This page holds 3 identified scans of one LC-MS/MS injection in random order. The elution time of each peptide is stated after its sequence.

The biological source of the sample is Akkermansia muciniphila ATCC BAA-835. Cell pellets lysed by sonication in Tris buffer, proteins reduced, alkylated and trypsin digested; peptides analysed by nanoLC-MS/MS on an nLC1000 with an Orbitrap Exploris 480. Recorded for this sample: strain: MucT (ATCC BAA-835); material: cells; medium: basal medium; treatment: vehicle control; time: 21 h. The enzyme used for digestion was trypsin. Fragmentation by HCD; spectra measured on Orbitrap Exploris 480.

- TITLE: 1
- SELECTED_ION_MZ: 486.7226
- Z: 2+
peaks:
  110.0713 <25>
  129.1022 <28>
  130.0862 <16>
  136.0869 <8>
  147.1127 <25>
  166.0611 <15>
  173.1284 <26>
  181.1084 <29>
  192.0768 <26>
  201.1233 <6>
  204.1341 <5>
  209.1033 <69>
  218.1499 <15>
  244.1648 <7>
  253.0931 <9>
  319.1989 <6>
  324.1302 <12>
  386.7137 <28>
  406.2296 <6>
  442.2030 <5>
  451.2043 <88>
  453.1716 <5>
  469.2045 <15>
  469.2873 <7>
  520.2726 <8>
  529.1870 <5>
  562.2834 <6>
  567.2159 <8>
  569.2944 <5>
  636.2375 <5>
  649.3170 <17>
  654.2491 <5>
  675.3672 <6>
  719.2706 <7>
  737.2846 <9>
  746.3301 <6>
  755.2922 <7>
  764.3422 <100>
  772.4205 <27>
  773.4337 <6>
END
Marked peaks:
147.1127	y1
218.1499	y2
319.1989	y3
406.2296	y4
520.2726	y5
649.3170	y6
764.3422	y7
451.2043	y8++
209.1033	b2
324.1302	b3
453.1716	b4
567.2159	b5
654.2491	b6
755.2922	b7
129.1022	y1-H2O
130.0862	y1-NH3
201.1233	y2-NH3
746.3301	y7-H2O
442.2030	y8-H2O++
636.2375	b6-H2O
737.2846	b7-H2O
181.1084	a2
253.0931	internal HD
110.0713	immonium H
Assignment: AHDENSTAK - 99%
Elution time: 8.5 minutes

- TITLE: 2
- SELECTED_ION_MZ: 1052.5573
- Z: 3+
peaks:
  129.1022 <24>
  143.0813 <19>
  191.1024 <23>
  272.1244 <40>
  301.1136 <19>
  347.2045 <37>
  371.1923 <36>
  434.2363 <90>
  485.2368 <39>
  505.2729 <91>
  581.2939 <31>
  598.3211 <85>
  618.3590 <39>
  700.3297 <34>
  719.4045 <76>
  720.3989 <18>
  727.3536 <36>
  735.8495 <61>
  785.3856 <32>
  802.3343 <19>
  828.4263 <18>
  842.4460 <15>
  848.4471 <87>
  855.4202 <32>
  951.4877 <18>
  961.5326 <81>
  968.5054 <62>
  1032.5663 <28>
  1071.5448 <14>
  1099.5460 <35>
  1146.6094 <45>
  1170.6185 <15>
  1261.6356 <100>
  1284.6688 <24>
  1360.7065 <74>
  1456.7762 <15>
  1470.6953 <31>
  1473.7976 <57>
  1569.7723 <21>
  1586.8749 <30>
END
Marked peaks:
191.1024	y2
347.2045	y3
434.2363	y4
505.2729	y5
618.3590	y6
719.4045	y7
848.4471	y8
961.5326	y9
1032.5663	y10
1146.6094	y11
1261.6356	y12
1360.7065	y13
1473.7976	y14
1586.8749	y15
143.0813	b2
272.1244	b3
371.1923	b4
485.2368	b5
598.3211	b6
855.4202	b8
968.5054	b9
1099.5460	b10
1470.6953	b14
1456.7762	y14-NH3
581.2939	b6-NH3
1071.5448	a10
301.1136	internal NAD
Assignment: AAEVNIEQLMNADAVILVDNALETLASRTA - 90%
Elution time: 57.4 minutes

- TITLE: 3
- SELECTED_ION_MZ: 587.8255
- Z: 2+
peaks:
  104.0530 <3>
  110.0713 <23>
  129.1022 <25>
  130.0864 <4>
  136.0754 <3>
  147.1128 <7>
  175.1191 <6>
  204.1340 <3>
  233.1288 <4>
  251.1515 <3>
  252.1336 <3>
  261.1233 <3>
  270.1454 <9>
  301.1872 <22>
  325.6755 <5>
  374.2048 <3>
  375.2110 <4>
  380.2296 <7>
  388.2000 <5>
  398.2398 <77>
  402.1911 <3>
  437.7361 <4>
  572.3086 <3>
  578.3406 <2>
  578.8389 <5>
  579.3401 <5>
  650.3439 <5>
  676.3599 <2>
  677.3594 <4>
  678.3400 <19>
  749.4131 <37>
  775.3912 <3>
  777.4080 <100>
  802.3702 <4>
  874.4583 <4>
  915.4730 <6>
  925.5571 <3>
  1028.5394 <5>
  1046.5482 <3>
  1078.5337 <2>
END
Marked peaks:
147.1128	y1
204.1340	y2
301.1872	y3
398.2398	y4
402.1911	b3
678.3400	b5
777.4080	b6
874.4583	b7
437.7361	b7++
1028.5394	b9
129.1022	y1-H2O
130.0864	y1-NH3
380.2296	y4-H2O
650.3439	a5
749.4131	a6
252.1336	internal PPG
104.0530	immonium M
136.0754	immonium Y
Assignment: MNRYLVPPGK - 99%
Elution time: 16.8 minutes